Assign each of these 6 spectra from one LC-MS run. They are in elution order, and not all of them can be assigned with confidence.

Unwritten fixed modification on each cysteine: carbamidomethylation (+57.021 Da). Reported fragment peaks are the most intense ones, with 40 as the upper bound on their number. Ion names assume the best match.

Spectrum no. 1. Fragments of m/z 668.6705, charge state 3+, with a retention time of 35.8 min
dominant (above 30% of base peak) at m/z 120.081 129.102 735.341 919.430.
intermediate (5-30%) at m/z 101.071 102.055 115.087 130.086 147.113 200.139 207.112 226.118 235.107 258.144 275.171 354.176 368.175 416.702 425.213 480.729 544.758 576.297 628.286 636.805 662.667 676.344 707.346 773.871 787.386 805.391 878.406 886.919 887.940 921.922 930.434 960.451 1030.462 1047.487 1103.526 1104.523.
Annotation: imm Q 101.071; imm E 102.055; y1-H2O 129.102; y1-NH3 130.086; y1 147.113; b2 200.139; y2-H2O 258.144; y5 576.297; precursor-H2O 3+ 662.667; b8 787.386; y7 805.391; y10 1104.523
Potential peptides:
1. AKQAASETLN[-17.0265]TTTQTAQEK: 35%

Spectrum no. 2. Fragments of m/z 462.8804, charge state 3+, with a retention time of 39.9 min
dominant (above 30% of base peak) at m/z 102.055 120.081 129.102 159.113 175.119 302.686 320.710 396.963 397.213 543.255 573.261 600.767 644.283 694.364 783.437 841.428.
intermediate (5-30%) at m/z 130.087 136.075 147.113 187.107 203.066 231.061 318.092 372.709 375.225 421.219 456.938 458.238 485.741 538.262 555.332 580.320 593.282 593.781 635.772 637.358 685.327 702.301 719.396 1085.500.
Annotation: none made
Potential peptides: unassigned

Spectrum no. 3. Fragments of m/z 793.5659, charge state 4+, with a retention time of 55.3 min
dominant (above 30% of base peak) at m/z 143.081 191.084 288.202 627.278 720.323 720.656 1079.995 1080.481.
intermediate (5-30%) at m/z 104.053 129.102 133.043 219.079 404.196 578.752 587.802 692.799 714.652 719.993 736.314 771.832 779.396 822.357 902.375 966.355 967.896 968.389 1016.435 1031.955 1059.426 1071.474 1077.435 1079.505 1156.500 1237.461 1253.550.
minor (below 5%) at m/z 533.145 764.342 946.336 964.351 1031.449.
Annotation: imm M 104.053; imm C(cam) 133.043; y2 288.202; int PCCD 533.145; y9 2+ 578.752; y10 2+ 627.278; y11 2+ 692.799; y12 2+ 736.314; y13 2+ 771.832; y14 2+ 822.357; y15 2+ 902.375; b8-H2O 946.336; b8 964.351; y16 2+ 967.896; y16 2+ M+1 968.389; b9 1077.435; y9 1156.500; b10 1237.461; y10 1253.550
Potential peptides:
1. ESSKPCCDLCMCTASMPPQCHCADIR: 90%

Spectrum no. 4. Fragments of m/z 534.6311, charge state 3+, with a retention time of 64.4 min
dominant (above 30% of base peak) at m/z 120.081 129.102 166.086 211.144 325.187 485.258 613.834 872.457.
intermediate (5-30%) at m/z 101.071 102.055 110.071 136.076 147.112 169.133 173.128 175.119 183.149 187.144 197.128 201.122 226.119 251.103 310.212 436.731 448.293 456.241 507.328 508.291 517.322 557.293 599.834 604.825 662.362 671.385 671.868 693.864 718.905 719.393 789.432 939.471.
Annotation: imm H 110.071; imm F 120.081; a2 129.102; y1 166.086; b5 508.291; b11 2+ 557.293; b12-H2O 2+ 604.825; b12 2+ 613.834; b13 2+ 662.362; b14 2+ 718.905
Potential peptides:
1. GVTHLKPGDHALPIF: 80%

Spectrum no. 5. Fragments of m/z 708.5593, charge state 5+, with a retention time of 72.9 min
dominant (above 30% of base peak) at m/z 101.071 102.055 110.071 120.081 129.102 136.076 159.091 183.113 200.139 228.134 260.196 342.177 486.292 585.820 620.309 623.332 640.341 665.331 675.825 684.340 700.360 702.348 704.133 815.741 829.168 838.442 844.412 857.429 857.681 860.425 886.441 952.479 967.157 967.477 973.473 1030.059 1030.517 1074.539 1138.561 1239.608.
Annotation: imm Q 101.071; imm E 102.055; imm H 110.071; y1-H2O 129.102; imm W 159.091; a2 200.139; b2 228.134; y2 260.196; b3 342.177; y4 486.292; y10 2+ 620.309; b6 640.341; y11-NH3 2+ 675.825; y11 2+ 684.340; y21 3+ 815.741; y7 838.442; y23 3+ 886.441; y8 952.479; y25 3+ 967.157; b18 2+ 973.473; y9 1138.561; y10 1239.608
Potential peptides:
1. LNNLNALEPDHRVESEGGLIQTWNSQHPELK: 90%

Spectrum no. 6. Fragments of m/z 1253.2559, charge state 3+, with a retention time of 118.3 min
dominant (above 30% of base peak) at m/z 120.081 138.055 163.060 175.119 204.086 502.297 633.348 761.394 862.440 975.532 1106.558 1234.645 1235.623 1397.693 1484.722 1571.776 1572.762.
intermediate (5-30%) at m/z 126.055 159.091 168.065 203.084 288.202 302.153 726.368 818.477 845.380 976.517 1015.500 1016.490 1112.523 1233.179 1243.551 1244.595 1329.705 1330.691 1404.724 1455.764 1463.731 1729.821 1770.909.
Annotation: y1 175.119; b2 203.084; y2 288.202; b3 302.153; y4 502.297; y5 633.348; y6 761.394; y7 862.440; y8 975.532; y9 1106.558; b11 1112.523; y10 1234.645; b12 1243.551; y11 1397.693; y12 1484.722; y13 1571.776; y29 2+ 1572.762; y15 1729.821
Potential peptides:
1. AMVPVDGQAENMSAGVELVESASSYQMLTQMDVLR selected as M+1: 98%

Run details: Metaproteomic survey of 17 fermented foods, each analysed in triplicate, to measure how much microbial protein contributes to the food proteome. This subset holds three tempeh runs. Enzymatic digestion was performed using trypsin. The mass spectrometer used was Orbitrap Exploris 480, with HCD as the fragmentation method.